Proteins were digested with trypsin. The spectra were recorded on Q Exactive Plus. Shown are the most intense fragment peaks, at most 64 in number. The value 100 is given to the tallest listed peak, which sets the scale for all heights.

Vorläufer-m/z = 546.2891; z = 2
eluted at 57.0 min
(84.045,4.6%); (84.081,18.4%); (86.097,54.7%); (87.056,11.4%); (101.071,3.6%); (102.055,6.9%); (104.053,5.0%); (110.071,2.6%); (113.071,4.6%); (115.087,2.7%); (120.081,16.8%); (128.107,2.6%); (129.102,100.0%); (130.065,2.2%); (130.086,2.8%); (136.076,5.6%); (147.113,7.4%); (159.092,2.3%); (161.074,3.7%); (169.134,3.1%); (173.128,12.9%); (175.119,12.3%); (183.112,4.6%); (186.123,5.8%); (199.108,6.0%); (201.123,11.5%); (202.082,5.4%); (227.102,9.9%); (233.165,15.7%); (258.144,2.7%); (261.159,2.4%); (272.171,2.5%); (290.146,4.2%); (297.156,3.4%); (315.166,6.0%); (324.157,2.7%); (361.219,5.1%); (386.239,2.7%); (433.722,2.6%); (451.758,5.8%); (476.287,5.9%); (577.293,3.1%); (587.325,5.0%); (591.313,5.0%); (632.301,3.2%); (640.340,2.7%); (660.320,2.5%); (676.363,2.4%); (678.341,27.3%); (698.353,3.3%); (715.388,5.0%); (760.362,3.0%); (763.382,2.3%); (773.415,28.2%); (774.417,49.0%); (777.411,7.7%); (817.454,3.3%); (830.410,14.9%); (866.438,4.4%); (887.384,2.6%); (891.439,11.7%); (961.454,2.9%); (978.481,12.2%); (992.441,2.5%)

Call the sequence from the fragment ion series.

The precursor's neutral mass is 1090.564 Da, given m/z 546.2891 and charge 2+.

Starting from water plus a proton (19.018), the y series reads from the C-terminus:
y1 175.119: +156.101 = R
y ion 476.287: +301.168 = a stretch that the mass alone does not identify
y ion 591.313: +115.026 = D
y ion 678.341: +87.028 = S
y ion 777.411: +99.070 = V
y ion 891.439: +114.028 = N
y ion 978.481: +87.042 = S
The gap from the last y ion to the whole peptide (MH+) is 113.09, which corresponds to L/I

b series from the N-terminal end, starting value H+ (1.007):
b2 201.123: +200.116 = a mass that would fit L/I + S, or T + V
b3 315.166: +114.043 = N

These singly charged ions give only part of the sequence: LSNVSD[301.168 Da]R. I and L are not distinguished.

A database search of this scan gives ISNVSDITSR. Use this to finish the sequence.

The gap of 301.168 is ITS, calculated 301.164.
Peptide mass: 1090.562 Da (calculated).

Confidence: secure
Explained peaks:
86.10 imm(L/I)
87.06 imm(N)
173.13 a2
175.12 y1
183.11 b2-18
201.12 b2
297.16 b3-18
315.17 b3
476.29 y4
591.31 y5
660.32 y6-18
678.34 y6
777.41 y7
891.44 y8
961.45 y9-17
978.48 y9